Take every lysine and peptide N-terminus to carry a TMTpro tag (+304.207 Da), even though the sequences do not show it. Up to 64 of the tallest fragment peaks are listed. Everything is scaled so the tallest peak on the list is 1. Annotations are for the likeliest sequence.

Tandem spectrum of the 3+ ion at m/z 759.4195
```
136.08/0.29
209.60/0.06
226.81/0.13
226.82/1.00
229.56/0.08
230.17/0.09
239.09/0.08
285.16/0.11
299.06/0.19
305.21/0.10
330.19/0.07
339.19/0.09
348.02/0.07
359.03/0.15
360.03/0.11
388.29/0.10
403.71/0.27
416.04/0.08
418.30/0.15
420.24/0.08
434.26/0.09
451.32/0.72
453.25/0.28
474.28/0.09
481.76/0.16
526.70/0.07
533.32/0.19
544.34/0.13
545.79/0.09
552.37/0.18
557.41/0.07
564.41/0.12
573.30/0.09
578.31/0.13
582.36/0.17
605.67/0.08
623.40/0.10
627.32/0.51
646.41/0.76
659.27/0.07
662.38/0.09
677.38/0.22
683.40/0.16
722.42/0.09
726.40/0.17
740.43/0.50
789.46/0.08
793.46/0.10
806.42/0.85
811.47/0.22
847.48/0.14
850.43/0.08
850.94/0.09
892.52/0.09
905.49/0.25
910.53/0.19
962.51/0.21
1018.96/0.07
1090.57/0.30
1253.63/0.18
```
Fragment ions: y1 at 451.32 | y2 at 582.36 | y3 at 683.40 | y4 at 740.43 | y5 at 811.47 | y6 at 910.53 | b1 at 420.24 | b3 at 578.31 | b4 at 677.38 | b5 at 806.42 | b6 at 905.49 | b7 at 962.51 | b8 at 1090.57 | b9 at 1253.63 | y4-H2O at 722.42 | y5-H2O at 793.46 | y6-H2O at 892.52 | int. VGQ at 285.16 | Imm-Y at 136.08 | tag ion at 305.21
ID: DGTVEVGQYIVAGTMK 99%
Modified residues: only the fixed ones; Formula: C88[13C]14H168N20[15N]4O31S; Theoretical neutral mass: 2275.2379 Da; Mass error: -0.5 ppm; Intensity explained: 43%; Bonds covered: 14 of 15; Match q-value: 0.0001

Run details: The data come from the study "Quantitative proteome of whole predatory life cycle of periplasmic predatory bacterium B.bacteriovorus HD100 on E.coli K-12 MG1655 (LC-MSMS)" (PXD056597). In terms of species, the sample is from Bdellovibrio bacteriovorus HD100. The sample: strain: HD100 and K-12 MG1655; material: cell pellet; genotype: wild type; medium: Ca/HEPES buffer. The protease here was trypsin. Spectrometer: Orbitrap Fusion Lumos.